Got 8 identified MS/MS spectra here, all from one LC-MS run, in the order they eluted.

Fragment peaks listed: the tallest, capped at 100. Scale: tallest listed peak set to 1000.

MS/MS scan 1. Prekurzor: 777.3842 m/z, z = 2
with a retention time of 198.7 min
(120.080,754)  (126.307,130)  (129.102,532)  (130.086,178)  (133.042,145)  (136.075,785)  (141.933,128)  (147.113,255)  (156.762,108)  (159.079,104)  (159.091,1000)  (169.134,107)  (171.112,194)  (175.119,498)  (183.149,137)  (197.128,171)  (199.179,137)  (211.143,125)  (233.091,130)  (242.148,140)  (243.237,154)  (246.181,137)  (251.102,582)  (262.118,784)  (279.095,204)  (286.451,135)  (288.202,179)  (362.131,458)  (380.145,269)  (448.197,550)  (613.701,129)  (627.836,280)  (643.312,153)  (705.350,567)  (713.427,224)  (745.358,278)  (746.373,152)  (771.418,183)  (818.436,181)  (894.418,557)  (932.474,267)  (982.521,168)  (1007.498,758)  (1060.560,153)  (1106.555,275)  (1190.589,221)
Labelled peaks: y1 (147.11) | y9 (894.42) | y10 (1007.50) | b2 (262.12) | b3 (448.20) | y1-H2O (129.10) | y1-NH3 (130.09) | imm F (120.08) | imm W (159.09)
Best candidate: FNWVIGSNADTTTK
Estimated probability: 0.90
Other candidates: -
Mass error: +1.1 ppm
Share of listed intensity explained: 39%
Bonds covered: 5 of 13
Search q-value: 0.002
Neutral mass: 1552.754 Da

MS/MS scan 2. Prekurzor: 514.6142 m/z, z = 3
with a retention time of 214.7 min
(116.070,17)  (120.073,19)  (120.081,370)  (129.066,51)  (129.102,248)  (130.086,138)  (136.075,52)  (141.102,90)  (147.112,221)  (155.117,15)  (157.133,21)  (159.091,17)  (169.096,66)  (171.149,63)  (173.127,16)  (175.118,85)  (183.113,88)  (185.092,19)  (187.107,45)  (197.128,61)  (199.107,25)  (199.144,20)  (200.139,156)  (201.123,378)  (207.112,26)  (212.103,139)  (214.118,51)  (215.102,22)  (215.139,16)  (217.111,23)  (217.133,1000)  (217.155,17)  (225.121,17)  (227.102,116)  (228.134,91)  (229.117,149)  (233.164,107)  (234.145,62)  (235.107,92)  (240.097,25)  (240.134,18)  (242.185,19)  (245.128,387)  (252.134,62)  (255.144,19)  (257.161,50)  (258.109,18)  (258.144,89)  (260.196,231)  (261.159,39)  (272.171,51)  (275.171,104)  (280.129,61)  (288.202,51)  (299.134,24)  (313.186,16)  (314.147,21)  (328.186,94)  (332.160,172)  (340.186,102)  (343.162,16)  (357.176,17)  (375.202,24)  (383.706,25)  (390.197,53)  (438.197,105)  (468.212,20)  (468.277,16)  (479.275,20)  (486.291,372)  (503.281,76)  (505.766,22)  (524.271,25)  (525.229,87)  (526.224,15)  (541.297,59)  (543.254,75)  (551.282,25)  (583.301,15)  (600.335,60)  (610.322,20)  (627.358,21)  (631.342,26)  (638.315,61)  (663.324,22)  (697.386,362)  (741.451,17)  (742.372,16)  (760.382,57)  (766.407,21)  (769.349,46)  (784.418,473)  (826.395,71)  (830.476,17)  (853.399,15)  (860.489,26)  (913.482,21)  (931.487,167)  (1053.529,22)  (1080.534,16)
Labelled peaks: y1 (147.11) | y2 (275.17) | y3 (390.20) | y4 (503.28) | y5 (631.34) | y6 (760.38) | b2 (229.12) | b3 (328.19) | b5 (541.30) | y1-H2O (129.10) | y1-NH3 (130.09) | y2-H2O (257.16) | y2-NH3 (258.14) | y6-H2O (742.37) | b5-NH3 (524.27) | a2 (201.12)
Best candidate: LDVVNLQEQLDQK
Estimated probability: 0.90
Other candidates: -
Mass error: +7.2 ppm
Share of listed intensity explained: 21%
Bonds covered: 9 of 12
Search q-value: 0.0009
Neutral mass: 1540.821 Da

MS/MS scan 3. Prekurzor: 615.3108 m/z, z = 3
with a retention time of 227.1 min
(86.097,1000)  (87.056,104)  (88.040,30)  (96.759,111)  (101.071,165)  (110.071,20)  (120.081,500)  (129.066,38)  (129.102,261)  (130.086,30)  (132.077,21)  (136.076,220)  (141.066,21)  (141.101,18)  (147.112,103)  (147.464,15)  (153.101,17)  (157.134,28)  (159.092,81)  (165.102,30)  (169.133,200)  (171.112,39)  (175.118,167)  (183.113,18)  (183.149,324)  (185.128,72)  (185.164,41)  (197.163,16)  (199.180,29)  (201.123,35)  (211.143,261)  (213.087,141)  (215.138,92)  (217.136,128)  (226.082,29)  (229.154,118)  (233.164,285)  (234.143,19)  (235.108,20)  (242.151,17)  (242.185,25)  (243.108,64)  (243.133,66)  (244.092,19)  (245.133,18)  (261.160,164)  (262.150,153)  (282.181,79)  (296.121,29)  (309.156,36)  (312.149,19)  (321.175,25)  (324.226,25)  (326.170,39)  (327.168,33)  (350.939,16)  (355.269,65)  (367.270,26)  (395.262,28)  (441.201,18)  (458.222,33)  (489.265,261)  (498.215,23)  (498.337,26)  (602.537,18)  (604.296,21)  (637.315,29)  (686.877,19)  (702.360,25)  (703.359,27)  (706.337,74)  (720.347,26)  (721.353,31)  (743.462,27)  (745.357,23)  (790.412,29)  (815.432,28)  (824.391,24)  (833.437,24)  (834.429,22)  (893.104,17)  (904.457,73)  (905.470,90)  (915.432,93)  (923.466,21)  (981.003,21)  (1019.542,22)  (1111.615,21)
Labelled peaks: y1 (147.11) | y2 (234.14) | y3 (321.18) | y5++ (245.13) | y6 (604.30) | y7 (703.36) | y9 (915.43) | y9++ (458.22) | b2 (261.16) | b4 (489.27) | b7 (815.43) | y1-H2O (129.10) | y1-NH3 (130.09) | a2 (233.16) | int. LDP (326.17) | imm L/I (86.10) | imm N (87.06) | imm D (88.04) | imm Q (101.07) | imm F (120.08)
Best candidate: FLLDPTQNPDVDPASSK
Estimated probability: 0.90
Other candidates: -
Mass error: +5.7 ppm
Share of listed intensity explained: 46%
Bonds covered: 10 of 16
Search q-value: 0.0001
Neutral mass: 1842.911 Da
Likely interfering peptide: LPIALTELDSR/2 at m/z 614.35, with y1 (175.12) | b2 (211.14) | y2 (262.15) | b3 (324.23) | b4 (395.26) | y6 (720.35) | y7 (833.44)

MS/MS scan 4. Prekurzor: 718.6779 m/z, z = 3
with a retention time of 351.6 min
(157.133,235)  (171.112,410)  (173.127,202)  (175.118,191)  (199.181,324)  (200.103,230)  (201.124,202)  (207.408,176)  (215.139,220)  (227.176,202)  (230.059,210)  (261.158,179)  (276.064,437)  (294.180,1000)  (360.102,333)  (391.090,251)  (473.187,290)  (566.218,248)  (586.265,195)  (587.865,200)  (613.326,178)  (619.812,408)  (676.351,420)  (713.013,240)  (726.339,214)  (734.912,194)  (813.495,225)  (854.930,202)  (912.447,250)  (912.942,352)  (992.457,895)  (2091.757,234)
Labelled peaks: y2 (294.18) | y10++ (619.81) | y11++ (676.35) | y14++ (854.93) | y15++ (912.45) | y16++ (992.46) | b2 (171.11) | int. SL-CO (173.13) | int. LI-CO (199.18) | int. SL (201.12) | int. LI (227.18) | int. LF (261.16) | int. C(+57.02)D (276.06) | int. DDE (360.10) | int. C(+57.02)DD (391.09) | int. DDEL (473.19) | y15++ 13C (912.94)
Best candidate: GLC(+57.02)DDELIKVC(+57.02)NENSLFK
Estimated probability: 0.90
Other candidates: -
Mass error: -0.7 ppm
Share of listed intensity explained: 67%
Bonds covered: 6 of 17
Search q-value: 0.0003
Neutral mass: 2153.012 Da

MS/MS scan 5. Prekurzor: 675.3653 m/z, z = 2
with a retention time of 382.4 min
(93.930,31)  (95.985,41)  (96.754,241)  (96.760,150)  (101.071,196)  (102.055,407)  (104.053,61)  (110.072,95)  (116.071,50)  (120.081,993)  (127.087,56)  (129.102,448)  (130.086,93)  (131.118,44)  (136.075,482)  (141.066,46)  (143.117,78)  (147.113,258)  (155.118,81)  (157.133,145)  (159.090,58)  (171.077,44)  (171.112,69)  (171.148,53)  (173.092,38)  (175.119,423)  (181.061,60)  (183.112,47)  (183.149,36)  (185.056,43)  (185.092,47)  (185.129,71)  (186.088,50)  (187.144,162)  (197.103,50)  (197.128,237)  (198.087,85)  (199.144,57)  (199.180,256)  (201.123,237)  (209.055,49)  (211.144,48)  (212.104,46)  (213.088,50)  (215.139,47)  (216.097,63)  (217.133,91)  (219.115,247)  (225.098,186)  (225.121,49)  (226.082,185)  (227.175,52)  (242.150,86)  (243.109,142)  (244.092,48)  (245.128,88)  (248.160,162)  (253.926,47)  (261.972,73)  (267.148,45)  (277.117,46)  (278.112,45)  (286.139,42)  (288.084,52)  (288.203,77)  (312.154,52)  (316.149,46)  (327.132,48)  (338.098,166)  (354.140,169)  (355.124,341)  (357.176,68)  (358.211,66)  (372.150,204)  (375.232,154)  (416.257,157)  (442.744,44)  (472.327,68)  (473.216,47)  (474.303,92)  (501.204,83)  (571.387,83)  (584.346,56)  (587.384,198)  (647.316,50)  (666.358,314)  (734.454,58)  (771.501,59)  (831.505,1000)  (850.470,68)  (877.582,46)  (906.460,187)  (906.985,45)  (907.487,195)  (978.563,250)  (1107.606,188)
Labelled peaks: y1 (175.12) | y2 (288.20) | y3 (375.23) | y4 (474.30) | y5 (587.38) | y6 (734.45) | y7 (831.51) | y7++ (416.26) | y8 (978.56) | y9 (1107.61) | b2 (243.11) | b3 (372.15) | y3-NH3 (358.21) | b2-H2O (225.10) | b2-NH3 (226.08) | b3-H2O (354.14) | b3-NH3 (355.12) | b4-H2O (501.20) | a1 (101.07) | parent-H2O++ (666.36) | int. SL-H2O (183.11) | int. SL (201.12) | int. NE-CO (216.10) | int. FP-CO (217.13) | int. NE (244.09) | int. FP (245.13) | int. EF (277.12) | imm E (102.06) | imm F (120.08)
Best candidate: QNEFPFIVSLR
Estimated probability: 0.99
Other candidates: -
Mass error: +1.6 ppm
Share of listed intensity explained: 51%
Bonds covered: 9 of 10
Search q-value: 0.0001
Neutral mass: 1348.716 Da

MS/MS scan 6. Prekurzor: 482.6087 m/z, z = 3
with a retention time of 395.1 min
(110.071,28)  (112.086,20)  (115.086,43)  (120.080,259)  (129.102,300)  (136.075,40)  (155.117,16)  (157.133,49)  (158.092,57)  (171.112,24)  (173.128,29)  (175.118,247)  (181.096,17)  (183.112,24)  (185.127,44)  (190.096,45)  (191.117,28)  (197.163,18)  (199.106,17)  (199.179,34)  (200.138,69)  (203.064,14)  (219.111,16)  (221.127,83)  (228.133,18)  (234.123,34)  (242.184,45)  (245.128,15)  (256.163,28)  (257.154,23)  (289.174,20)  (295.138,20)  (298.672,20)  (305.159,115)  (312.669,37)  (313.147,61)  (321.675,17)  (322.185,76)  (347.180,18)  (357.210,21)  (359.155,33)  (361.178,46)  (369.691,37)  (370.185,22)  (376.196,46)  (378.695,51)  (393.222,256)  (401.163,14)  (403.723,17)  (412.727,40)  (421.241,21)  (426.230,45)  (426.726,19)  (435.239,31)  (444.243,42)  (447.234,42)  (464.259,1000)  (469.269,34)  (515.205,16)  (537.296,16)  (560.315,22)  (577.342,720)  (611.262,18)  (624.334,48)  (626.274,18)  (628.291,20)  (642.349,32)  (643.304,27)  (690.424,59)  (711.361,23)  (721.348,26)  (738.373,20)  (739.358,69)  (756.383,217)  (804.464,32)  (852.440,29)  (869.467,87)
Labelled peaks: y1 (175.12) | y2 (322.19) | y3 (393.22) | y4 (464.26) | y5 (577.34) | y5++ (289.17) | y6 (690.42) | y7 (804.46) | b2 (242.18) | b3 (357.21) | b4 (444.24) | b6++ (321.68) | b7 (756.38) | b7++ (378.70) | b8 (869.47) | b8++ (435.24) | y1-NH3 (158.09) | y2-NH3 (305.16) | y3-NH3 (376.20) | y4-NH3 (447.23) | y5-NH3 (560.32) | b4-H2O (426.23) | b6-H2O (624.33) | b6-H2O++ (312.67) | b7-H2O (738.37) | b7-NH3 (739.36) | b7-H2O++ (369.69) | b7-NH3++ (370.19) | b8-NH3 (852.44) | b8-NH3++ (426.73) | int. LA-CO (157.13) | int. PT-CO (171.11) | int. PT-H2O (181.10) | int. LA (185.13) | int. AF-CO (191.12) | int. PT (199.11) | int. NI-CO (200.14) | int. DS (203.06) | int. AF (219.11) | int. NI (228.13) | int. LAA (256.16) | int. PTN-H2O (295.14) | int. PTN (313.15) | int. DSPT (401.16) | imm R-NH3 (112.09) | imm F (120.08)
Best candidate: LKDSPTNILAAFR
Estimated probability: 0.95
Other candidates: KLDSPTNILAAFR [0.05]
The peaks leave doubt about the order of one residue pair.
Mass error: +0.3 ppm
Share of listed intensity explained: 79%
Bonds covered: 10 of 12
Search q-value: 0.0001
Neutral mass: 1444.804 Da

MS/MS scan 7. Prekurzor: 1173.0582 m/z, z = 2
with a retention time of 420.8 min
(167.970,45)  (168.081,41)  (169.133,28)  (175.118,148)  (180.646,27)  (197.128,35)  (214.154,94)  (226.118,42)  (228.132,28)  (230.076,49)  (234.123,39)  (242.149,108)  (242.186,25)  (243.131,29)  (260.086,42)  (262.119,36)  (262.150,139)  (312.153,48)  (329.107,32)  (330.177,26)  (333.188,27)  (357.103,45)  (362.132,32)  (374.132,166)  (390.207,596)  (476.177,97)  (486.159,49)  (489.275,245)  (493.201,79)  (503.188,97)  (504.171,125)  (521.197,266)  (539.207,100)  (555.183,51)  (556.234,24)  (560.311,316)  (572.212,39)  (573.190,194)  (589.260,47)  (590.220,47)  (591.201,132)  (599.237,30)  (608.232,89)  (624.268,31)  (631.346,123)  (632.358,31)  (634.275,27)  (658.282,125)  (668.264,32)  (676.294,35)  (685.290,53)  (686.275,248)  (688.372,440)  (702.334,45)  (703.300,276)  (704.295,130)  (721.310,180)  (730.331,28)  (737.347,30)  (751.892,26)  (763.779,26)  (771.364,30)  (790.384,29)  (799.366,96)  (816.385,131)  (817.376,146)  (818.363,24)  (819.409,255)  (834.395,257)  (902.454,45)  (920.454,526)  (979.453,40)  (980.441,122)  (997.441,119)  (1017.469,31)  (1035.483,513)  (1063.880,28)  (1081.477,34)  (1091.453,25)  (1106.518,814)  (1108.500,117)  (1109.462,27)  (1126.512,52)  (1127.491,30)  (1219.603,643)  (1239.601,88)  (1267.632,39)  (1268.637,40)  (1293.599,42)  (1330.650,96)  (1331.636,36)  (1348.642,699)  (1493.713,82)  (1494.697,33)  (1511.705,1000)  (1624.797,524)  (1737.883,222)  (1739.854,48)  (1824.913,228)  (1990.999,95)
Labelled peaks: y1 (175.12) | y2 (262.15) | y3 (333.19) | y4 (390.21) | y5 (489.28) | y6 (560.31) | y7 (631.35) | y8 (688.37) | y9 (819.41) | y10 (920.45) | y11 (1035.48) | y12 (1106.52) | y13 (1219.60) | y14 (1348.64) | y15 (1511.71) | y16 (1624.80) | y17 (1737.88) | y18 (1824.91) | b3 (260.09) | b4 (374.13) | b5 (521.20) | b6 (608.23) | b7 (721.31) | b8 (834.40) | b10 (1126.51) | y10-H2O (902.45) | y11-H2O (1017.47) | y14-H2O (1330.65) | y15-H2O (1493.71) | y15-NH3 (1494.70) | b4-NH3 (357.10) | b5-H2O (503.19) | b5-NH3 (504.17) | b6-H2O (590.22) | b6-NH3 (591.20) | b7-H2O (703.30) | b8-H2O (816.39) | b8-NH3 (817.38) | b9-H2O (979.45) | b9-NH3 (980.44) | b10-H2O (1108.50) | b10-NH3 (1109.46) | b12-NH3 (1293.60) | a5 (493.20) | int. AVG (228.13) | int. DN (230.08) | int. NF-CO (234.12) | int. AAV (242.15) | int. EL (243.13) | int. NF (262.12)
Best candidate: SGDNFSLLYELADTMGAAVGASR
Estimated probability: 0.99
Other candidates: -
Mass error: +0.6 ppm
Share of listed intensity explained: 79%
Bonds covered: 20 of 22
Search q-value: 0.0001
Neutral mass: 2344.102 Da

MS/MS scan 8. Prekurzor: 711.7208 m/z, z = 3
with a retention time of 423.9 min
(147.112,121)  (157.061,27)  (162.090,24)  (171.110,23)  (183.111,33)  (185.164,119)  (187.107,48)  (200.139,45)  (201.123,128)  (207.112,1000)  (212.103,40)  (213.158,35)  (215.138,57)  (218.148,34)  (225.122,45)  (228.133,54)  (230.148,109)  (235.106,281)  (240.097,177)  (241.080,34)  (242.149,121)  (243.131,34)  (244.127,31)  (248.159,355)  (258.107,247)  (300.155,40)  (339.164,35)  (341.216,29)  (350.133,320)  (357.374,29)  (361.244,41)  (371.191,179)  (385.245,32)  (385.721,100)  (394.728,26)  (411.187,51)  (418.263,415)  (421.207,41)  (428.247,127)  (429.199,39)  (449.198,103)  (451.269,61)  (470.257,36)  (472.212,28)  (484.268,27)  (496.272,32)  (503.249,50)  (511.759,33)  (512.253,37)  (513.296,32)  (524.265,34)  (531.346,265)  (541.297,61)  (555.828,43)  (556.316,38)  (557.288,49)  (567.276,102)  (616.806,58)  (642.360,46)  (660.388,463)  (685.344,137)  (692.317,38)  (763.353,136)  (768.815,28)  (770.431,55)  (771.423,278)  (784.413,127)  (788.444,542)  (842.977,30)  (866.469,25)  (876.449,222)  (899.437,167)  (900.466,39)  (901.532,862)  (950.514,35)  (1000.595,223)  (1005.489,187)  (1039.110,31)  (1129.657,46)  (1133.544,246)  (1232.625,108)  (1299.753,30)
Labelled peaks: y1 (147.11) | y2 (248.16) | y3 (361.24) | y4 (418.26) | y5 (531.35) | y6 (660.39) | y7 (788.44) | y7++ (394.73) | y8 (901.53) | y8++ (451.27) | y9 (1000.60) | y15++ (842.98) | b2 (235.11) | b3 (350.13) | b4 (449.20) | b6 (692.32) | b7 (763.35) | b8 (876.45) | b9 (1005.49) | b9++ (503.25) | b10 (1133.54) | b10++ (567.28) | b11 (1232.63) | b11++ (616.81) | y2-H2O (230.15) | y4-NH3++ (201.12) | y7-H2O (770.43) | y7-NH3 (771.42) | y7-H2O++ (385.72) | y10-H2O++ (555.83) | y10-NH3++ (556.32) | a2 (207.11) | a4 (421.21) | int. LG (171.11) | int. VI-CO (185.16) | int. QV-CO (200.14) | int. VI (213.16) | int. IT (215.14) | int. LE-H2O (225.12) | int. QV (228.13) | int. EQ-H2O (240.10) | int. IQ (242.15) | int. LE (243.13) | int. KD (244.13) | int. EQ (258.11) | int. DAL (300.16) | int. QVI (341.22) | int. LEQ (371.19) | int. LGIT (385.25) | int. KDAL (428.25) | int. LEQV (470.26)
Best candidate: SFDVKDALEQVIQELGITK
Estimated probability: 0.99
Other candidates: -
Mass error: +1.9 ppm
Share of listed intensity explained: 86%
Bonds covered: 16 of 18
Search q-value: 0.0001
Neutral mass: 2132.141 Da

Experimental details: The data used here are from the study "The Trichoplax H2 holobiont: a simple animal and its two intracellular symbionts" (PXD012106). The sample was prepared from Trichoplax sp. H2. Metaproteomics of whole Trichoplax H2 animals hosting two intracellular bacterial symbionts. Pooled samples of 10 or 30 individuals were analysed to characterise symbiont physiology. No experimental contrast between conditions is designed. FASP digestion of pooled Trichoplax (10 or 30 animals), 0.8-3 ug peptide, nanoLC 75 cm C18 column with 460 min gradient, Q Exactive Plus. Sample conditions: material: whole animals. The protease used was trypsin. Fragmentation technique: HCD.